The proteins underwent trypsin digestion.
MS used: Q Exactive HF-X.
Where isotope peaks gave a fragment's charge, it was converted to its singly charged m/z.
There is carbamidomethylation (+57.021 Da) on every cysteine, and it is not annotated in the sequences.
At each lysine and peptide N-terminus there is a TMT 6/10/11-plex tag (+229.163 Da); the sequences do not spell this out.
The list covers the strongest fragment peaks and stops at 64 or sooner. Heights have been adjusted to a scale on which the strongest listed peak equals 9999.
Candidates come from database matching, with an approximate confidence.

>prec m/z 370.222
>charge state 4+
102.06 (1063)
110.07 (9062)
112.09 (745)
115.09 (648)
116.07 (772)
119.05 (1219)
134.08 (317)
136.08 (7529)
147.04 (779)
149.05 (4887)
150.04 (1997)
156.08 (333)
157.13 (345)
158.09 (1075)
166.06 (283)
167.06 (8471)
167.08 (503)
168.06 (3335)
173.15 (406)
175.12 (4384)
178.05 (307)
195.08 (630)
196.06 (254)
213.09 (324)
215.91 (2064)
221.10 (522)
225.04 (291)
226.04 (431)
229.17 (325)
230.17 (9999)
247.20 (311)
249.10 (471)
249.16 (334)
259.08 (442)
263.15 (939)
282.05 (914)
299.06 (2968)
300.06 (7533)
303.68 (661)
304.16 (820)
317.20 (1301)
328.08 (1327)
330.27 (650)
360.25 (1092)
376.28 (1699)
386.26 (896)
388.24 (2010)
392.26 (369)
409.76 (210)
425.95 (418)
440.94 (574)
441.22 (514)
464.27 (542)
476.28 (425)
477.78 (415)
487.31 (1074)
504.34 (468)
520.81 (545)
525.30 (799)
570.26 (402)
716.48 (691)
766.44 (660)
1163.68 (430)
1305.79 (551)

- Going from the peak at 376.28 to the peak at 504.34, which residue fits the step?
  The gap equals 128.06 and corresponds to glutamine (Q), which has a residue mass of 128.06.

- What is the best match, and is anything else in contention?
  SAHLQAHQK
Chance of being right: 99%
Alternative assignments: n/a

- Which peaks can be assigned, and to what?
  230.17 -> cleaved tag, 110.07 -> immonium H, 388.24 -> b2, 376.28 -> y1, 317.20 -> b1, 360.25 -> a2, 487.31 -> y2-NH3, 263.15 -> b3 2+, 525.30 -> b3, 766.44 -> b5, 504.34 -> y2